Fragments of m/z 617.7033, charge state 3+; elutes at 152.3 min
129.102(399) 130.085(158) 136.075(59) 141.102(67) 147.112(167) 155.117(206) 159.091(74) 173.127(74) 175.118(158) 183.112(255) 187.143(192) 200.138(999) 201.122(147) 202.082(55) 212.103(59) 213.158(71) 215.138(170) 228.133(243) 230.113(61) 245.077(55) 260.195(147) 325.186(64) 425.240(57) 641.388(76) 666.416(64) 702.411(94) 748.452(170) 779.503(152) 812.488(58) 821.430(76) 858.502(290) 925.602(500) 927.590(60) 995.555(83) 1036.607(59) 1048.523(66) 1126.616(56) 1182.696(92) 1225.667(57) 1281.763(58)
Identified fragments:
y1	147.112
y2	260.195
y3(2+)	187.143
y8	925.602
y10	1182.696
y11	1281.763
y11(2+)	641.388
y13(2+)	748.452
y14(2+)	812.488
b2	228.133
y1-H2O	129.102
y1-NH3	130.085
a2	200.138
int. QT-H2O	212.103
int. IV	213.158
int. TI	215.138
int. QT	230.113
int. PIKDVL	666.416
Peptide call: NLQTIVEQPIKDVLLK
Assignment confidence: high
Modified residues: none
Share of listed intensity explained: 62%
Protein: Conserved oligomeric Golgi complex subunit 6 (COG6, P53959)
Order not fixed by the main ion series: N1-L2, T4-I5, E7-Q8, P9-V13

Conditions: The sample was sourced from Saccharomyces cerevisiae. Sample conditions: material: whole cell lysate, affinity pulldown eluate; medium: YPD; time: mid-exponential phase. Proteins were cut into peptides with trypsin. MS used: Q Exactive.